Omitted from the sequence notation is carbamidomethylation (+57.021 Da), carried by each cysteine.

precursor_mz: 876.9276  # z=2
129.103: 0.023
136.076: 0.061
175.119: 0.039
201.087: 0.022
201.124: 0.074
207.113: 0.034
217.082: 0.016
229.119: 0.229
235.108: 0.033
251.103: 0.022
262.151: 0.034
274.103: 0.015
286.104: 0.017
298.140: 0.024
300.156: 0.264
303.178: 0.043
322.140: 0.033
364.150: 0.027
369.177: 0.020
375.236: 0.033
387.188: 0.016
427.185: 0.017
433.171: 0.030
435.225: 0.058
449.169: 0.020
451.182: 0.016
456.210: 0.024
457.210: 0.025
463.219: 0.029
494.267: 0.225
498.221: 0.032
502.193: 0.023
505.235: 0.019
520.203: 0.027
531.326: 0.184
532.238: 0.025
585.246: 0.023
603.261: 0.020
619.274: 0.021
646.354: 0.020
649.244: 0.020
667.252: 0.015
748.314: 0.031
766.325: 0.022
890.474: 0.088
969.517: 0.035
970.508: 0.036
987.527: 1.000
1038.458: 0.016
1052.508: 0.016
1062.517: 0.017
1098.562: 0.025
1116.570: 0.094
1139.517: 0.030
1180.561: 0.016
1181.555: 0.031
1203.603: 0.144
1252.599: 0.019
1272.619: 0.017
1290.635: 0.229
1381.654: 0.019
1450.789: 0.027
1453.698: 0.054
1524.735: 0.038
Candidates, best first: {"VEAYSSEPPFDGVISR": "99%"}
Mods: none | Formula: C78H117N19O27 | Precursor error: +2.3 ppm | Bonds covered: 12 of 15 | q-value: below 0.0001 | Protein: Ribosomal RNA small subunit methyltransferase G (rsmG, Q7NA87) | Protein's organism: Photorhabdus laumondii
Explained peaks: 987.53 y9, 300.16 b3, 1290.64 y12, 229.12 b2, 494.27 y9(2+), 531.33 y5, 1203.60 y11, 1116.57 y10, 890.47 y8, 201.12 a2, 136.08 imm Y, 435.23 a4, 1453.70 y13, 175.12 y1, 1524.74 y14, 970.51 y9-NH3, 969.52 y9-H2O, 207.11 int. AY-CO, 262.15 y2, 235.11 int. AY, 375.24 y3, 322.14 int. AYS, 748.31 b7-H2O, 463.22 b4, 364.15 int. EAY, 457.21 int. PPFD, 1098.56 y10-H2O, 532.24 b5-H2O, 201.09 int. EA, 251.10 int. YS, 766.33 b7, 619.27 b6-H2O, 646.35 y6, 1272.62 y12-H2O, 217.08 int. SE, 451.18 int. EAYS

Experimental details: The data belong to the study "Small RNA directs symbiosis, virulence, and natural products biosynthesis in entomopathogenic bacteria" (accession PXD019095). Sample species: Photorhabdus laumondii. The protease here was trypsin. The mass spectrometer used for acquisition was Q Exactive.